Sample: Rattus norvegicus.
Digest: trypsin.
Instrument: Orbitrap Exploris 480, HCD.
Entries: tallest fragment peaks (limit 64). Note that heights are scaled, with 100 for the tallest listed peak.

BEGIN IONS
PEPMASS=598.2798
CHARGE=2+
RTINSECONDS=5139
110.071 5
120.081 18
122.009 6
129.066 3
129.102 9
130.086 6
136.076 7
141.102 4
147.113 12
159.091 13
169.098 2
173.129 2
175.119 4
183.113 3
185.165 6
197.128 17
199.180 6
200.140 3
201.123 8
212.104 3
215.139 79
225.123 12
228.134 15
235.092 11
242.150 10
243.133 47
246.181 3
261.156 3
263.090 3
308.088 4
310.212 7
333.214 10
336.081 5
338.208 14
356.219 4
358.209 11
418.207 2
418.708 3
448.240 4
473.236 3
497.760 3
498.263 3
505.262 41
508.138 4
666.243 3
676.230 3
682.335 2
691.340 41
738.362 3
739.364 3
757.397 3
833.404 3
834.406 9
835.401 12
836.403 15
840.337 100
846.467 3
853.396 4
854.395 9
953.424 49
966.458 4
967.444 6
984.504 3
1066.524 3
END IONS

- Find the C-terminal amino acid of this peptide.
  Lysine, K.

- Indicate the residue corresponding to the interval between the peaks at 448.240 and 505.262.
  Spacing 57.022 -> glycine (G), residue mass 57.021.

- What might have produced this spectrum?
  ELIC(mmts)WGDSVK, probability 99%

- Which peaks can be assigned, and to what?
  y1-18: 129.102
y1-17: 130.086
y1: 147.113
immonium W: 159.091
a2: 215.139
b2-18: 225.123
IC(mmts)-28 internal: 235.092
b2: 243.133
y2: 246.181
IC(mmts) internal: 263.090
C(mmts)W-28 internal: 308.088
y3: 333.214
C(mmts)W internal: 336.081
b3-18: 338.208
b3: 356.219
y4: 448.240
y5: 505.262
y6: 691.340
y7: 840.337
y8: 953.424

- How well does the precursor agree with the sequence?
  By calculation the m/z is 598.2779, which means an error of +3.1 ppm.

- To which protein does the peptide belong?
  Glycogen debranching enzyme (Agl, A6HVA9), residues 483 to 492.

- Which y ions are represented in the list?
  y1, y2, y3, y4, y5, y6, y7 and y8.